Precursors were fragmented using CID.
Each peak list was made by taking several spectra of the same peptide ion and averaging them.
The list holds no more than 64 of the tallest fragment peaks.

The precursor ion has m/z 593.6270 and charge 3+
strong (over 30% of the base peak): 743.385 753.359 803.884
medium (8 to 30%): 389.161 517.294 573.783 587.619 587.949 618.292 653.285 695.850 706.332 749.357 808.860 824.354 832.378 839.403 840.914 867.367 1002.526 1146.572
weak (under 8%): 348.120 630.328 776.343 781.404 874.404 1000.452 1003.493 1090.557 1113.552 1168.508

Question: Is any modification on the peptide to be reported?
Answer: No, none.

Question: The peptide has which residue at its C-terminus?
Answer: It is lysine (K).

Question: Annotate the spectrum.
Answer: {"y4": 517.294, "y6": 743.385, "y8": 1002.526, "y10": 1146.572, "y10++": 573.783, "y11++": 630.328, "y12++": 695.850, "y13++": 753.359, "y14++": 803.884, "y15++": 839.403, "b4": 389.161, "precursor-H2O+++": 587.619, "precursor-NH3+++": 587.949, "internal TDM": 348.120}

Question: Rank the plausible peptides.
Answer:
1. TATDMIGSMKPEELQK 0.99

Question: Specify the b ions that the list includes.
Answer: b4.

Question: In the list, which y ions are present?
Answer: y4, y6, y8, y10, y11, y12, y13, y14 and y15.

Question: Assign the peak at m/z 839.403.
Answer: You are looking at y15++ at m/z 839.403, which corresponds to the last 15 residues (ATDMIGSMKPEELQK), charge 2+.